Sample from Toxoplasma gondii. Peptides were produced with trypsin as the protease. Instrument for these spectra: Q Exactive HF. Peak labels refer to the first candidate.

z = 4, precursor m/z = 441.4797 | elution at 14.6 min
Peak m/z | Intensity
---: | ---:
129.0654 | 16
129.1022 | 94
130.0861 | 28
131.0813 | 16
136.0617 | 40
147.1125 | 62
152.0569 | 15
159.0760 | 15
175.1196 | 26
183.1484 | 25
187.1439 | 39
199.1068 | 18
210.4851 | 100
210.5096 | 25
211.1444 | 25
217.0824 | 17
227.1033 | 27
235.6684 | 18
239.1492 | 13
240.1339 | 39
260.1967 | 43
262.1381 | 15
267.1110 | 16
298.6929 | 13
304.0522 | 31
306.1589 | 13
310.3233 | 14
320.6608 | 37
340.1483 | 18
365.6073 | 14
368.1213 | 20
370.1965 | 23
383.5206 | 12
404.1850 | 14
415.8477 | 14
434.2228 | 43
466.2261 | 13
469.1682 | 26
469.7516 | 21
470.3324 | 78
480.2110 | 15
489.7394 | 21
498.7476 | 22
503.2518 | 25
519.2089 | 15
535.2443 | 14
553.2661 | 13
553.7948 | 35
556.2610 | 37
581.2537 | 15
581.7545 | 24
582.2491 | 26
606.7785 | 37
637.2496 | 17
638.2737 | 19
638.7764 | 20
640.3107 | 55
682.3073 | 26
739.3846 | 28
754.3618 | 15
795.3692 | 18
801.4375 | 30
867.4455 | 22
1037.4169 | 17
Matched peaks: 129.1022: y1-18; 130.0861: y1-17; 147.1125: y1; 187.1439: y3^2; 235.6684: y4^2; 239.1492: b2-18; 240.1339: b2-17; 260.1967: y2; 466.2261: b4-17; 469.1682: internal HESD; 469.7516: y8^2; 470.3324: y4; 553.2661: b5-17; 553.7948: y10^2; 638.7764: b12-17^2; 801.4375: y7
First choice: QKPESSPAHESDPLIK (secure)
PTMs: none | Molecular formula: C76H123N21O27 | Matched intensity: 34% | Cleavages seen: 7 of 15 | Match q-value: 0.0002 | Protein match: Transmembrane protein (TGME49_293440, A0A125YRE1) | Organism: Toxoplasma gondii | Residues the ladder does not order: Q1-S6, P7-A8, E10-D12